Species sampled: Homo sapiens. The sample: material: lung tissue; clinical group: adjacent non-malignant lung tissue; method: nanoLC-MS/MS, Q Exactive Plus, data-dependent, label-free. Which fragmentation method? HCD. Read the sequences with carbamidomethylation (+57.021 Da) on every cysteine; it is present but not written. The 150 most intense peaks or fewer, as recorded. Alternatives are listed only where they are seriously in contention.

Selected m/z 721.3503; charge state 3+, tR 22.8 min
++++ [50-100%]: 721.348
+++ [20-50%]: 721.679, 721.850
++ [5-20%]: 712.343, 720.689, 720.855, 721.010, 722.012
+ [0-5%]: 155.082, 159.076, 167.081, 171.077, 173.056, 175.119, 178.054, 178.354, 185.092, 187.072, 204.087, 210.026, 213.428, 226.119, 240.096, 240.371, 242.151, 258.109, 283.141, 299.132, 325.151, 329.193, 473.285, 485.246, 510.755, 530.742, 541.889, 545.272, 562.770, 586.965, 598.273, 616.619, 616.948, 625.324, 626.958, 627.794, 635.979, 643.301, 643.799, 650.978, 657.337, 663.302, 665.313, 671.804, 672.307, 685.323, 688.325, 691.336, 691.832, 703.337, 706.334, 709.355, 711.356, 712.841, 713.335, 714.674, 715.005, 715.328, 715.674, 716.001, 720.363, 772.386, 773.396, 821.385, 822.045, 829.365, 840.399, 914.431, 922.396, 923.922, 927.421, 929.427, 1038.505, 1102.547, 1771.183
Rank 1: GPYGPPGPPGPPGMMGVAGLAER
Confidence: 0.55
Other candidates: none of these [0.45]
Precursor neutral mass: 2161.029 Da
Ions assigned: 175.119 y1+, 155.082 b2+, 711.356 y15-H2O++, 914.431 y20-NH3++, 715.674 precursor-NH3+++